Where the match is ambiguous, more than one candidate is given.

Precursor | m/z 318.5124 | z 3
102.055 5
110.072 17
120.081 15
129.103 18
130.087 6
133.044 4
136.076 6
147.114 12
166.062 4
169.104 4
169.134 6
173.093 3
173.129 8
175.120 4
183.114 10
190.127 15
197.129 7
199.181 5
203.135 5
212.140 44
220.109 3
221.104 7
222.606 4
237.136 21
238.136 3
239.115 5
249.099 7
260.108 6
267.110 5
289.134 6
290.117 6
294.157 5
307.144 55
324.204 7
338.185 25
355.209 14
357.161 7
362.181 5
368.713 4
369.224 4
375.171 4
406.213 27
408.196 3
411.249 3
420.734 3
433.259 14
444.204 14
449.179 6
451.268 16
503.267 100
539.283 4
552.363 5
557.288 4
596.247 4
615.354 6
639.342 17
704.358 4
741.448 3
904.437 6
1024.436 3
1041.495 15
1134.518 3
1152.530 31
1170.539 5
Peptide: VHTIPVC(cam)K
Confidence in the match: very strong, 99%
Intensity explained: 53%
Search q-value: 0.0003
Protein match: cGMP-specific 3',5'-cyclic phosphodiesterase (PDE5A, O76074)
Position in protein: 62-69
Protein's organism: Homo sapiens
Observed mass: 952.515 Da
Residues the ladder does not order: V1-H2
Matched peaks: 110.072 Imm-H, 129.103 y1-H2O, 130.087 y1-NH3, 133.044 Imm-C(cam), 147.114 y1, 169.134 internal-PV-CO, 197.129 internal-PV, 221.104 internal-HT-H2O, 237.136 b2, 239.115 internal-HT, 260.108 internal-VC(cam), 289.134 y2-H2O, 290.117 y2-NH3, 307.144 y2, 338.185 b3, 357.161 internal-PVC(cam), 406.213 y3, 433.259 b4-H2O, 451.268 b4, 503.267 y4

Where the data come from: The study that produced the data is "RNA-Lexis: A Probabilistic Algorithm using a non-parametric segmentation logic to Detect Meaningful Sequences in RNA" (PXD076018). Taxon: Homo sapiens. Peptides were generated by digestion with trypsin. Tandem mass spectra were obtained on Orbitrap Exploris 480. The software merged each recognised isotope cluster into one peak at charge 1.